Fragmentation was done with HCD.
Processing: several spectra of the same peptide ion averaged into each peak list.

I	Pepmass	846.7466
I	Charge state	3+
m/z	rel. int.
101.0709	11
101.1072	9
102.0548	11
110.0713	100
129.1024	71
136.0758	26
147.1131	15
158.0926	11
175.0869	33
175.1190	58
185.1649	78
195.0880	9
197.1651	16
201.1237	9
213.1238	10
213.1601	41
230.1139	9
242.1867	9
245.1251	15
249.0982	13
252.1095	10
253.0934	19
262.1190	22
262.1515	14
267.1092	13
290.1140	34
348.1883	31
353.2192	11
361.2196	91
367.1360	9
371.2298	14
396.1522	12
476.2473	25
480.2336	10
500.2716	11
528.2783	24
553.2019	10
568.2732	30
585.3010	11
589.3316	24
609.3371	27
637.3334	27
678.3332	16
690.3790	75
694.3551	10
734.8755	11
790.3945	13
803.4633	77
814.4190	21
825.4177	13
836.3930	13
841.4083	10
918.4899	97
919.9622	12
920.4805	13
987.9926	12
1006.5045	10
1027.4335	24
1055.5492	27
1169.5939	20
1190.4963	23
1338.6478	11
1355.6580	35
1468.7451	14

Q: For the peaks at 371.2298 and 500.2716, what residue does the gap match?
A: That is a gap of 129.0418, so it matches glutamate (E) (residue mass 129.0426).

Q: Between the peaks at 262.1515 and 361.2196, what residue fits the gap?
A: Difference 99.0681, in line with valine (V) (residue mass 99.0684).

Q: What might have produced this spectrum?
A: KLEEHGM(ox)TQLGENHDITLDVSR
Probability: 99%

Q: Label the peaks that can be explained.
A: imm Q = 101.0709 | a1 = 101.1072 | imm E = 102.0548 | imm H = 110.0713 | y1-NH3 = 158.0926 | y1 = 175.1190 | int. HG = 195.0880 | y4-NH3 2+ = 230.1139 | b2 = 242.1867 | y2-NH3 = 245.1251 | int. EH-H2O = 249.0982 | int. NH = 252.1095 | int. HD = 253.0934 | y2 = 262.1515 | int. EH = 267.1092 | b3-H2O = 353.2192 | y3 = 361.2196 | int. NHD = 367.1360 | b3 = 371.2298 | int. EEH = 396.1522 | y4 = 476.2473 | b4 = 500.2716 | y9 2+ = 528.2783 | y10 2+ = 585.3010 | y5 = 589.3316 | a5 = 609.3371 | b5 = 637.3334 | y12 2+ = 678.3332 | y6 = 690.3790 | b6 = 694.3551 | y13 2+ = 734.8755 | y14-NH3 2+ = 790.3945 | y7 = 803.4633 | precursor-CH4SO 3+ = 825.4177 | y8 = 918.4899 | b9-CH4SO = 1006.5045 | y9 = 1055.5492 | y10 = 1169.5939 | y12 = 1355.6580 | y13 = 1468.7451